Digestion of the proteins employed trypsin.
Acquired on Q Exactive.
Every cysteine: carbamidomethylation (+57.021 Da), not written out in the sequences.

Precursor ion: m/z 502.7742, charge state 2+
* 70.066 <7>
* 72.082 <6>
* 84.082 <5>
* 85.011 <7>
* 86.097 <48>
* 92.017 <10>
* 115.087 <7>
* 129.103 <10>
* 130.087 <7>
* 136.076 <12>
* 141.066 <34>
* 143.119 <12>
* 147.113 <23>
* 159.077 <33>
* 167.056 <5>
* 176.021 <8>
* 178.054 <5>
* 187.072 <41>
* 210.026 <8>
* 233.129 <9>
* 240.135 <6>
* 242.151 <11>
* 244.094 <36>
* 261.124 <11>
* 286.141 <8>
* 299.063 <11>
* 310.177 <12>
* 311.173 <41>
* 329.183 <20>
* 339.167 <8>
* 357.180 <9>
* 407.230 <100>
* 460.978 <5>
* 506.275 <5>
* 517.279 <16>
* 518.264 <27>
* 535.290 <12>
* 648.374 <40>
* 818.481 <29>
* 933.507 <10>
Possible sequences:
1. ADGLIQPYK (confident)
Chemical formula: C46H73N11O14 | Theoretical neutral mass: 1003.5338 Da | Error: +0.0 ppm | Matched intensity: 76% | Bond coverage: 8 of 8 | Neutral mass: 1003.534 Da
Peak annotations: y3 = 407.230; imm(L/I) = 86.097; b2 = 187.072; y5 = 648.374; b3 = 244.094; a2 = 159.077; y7 = 818.481; y4-17 = 518.264; y1 = 147.113; a4 = 329.183; y4-18 = 517.279; y4 = 535.290; y2 = 310.177; imm(Y) = 136.076; int PY = 261.124; int IQ = 242.151; y1-18 = 129.103; y8 = 933.507; b4 = 357.180; int PY-28 = 233.129; int DGL = 286.141; b4-18 = 339.167; imm(P) = 70.066; y1-17 = 130.087; imm(K-17) = 84.082